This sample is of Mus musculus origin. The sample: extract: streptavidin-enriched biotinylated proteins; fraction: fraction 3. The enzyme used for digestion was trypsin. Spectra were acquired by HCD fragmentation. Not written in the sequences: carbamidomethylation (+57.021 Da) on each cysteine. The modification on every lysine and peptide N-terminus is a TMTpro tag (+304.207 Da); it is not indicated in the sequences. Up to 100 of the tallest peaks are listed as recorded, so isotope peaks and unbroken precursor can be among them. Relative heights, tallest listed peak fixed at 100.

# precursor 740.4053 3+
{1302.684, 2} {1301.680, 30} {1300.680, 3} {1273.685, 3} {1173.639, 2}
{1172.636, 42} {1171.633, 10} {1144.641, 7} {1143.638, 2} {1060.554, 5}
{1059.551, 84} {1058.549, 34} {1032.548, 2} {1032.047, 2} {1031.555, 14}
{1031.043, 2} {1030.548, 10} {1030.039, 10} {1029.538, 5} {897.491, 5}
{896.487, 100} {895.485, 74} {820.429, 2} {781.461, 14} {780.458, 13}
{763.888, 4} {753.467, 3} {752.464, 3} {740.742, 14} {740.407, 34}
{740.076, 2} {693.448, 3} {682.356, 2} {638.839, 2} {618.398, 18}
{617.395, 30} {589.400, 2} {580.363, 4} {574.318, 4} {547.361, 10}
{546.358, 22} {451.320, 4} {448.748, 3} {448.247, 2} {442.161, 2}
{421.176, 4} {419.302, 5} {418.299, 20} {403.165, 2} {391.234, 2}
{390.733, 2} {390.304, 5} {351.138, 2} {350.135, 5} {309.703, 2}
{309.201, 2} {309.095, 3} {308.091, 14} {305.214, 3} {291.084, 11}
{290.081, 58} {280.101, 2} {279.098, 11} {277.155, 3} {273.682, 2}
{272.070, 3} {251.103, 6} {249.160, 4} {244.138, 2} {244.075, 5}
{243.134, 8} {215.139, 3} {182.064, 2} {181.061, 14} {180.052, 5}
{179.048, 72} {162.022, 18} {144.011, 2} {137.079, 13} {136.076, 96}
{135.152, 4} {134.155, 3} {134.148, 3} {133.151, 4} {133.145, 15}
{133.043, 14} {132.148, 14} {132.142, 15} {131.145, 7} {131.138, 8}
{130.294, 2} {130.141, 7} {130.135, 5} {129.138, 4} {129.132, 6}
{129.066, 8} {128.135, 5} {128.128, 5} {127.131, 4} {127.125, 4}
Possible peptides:
  SRLEELDESYIEK [0.90]
Mods: only the fixed ones
Formula: C85[13C]14H161N19[15N]4O33
Precursor mass error: -1.7 ppm
Share of listed intensity explained: 25%
Source protein: Exportin-6 (Xpo6, Q924Z6)
Taxon: Mus musculus
Measured neutral mass: 2218.194 Da
Fragment matches: imm Y = 136.076 | precursor+++ = 740.407 | reporter ion = 132.142 | reporter ion = 133.145 | reporter ion = 132.148 | precursor+++ isotope = 740.742 | imm Y isotope = 137.079 | reporter ion = 131.138 | reporter ion = 131.145 | reporter ion = 130.141 | reporter ion = 129.132 | reporter ion = 130.135 | reporter ion = 128.135 | reporter ion = 128.128 | reporter ion = 129.138 | reporter ion = 127.131 | b7++ = 574.318 | reporter ion = 133.151 | y2 = 580.363 | b10++ = 763.888 | reporter ion = 127.125 | y1 = 451.320 | reporter ion = 135.152 | reporter ion = 134.155 | reporter ion = 134.148 | whole tag = 305.214 | y3 = 693.448 | b9++ = 682.356 | b11++ = 820.429 | b8++ = 638.839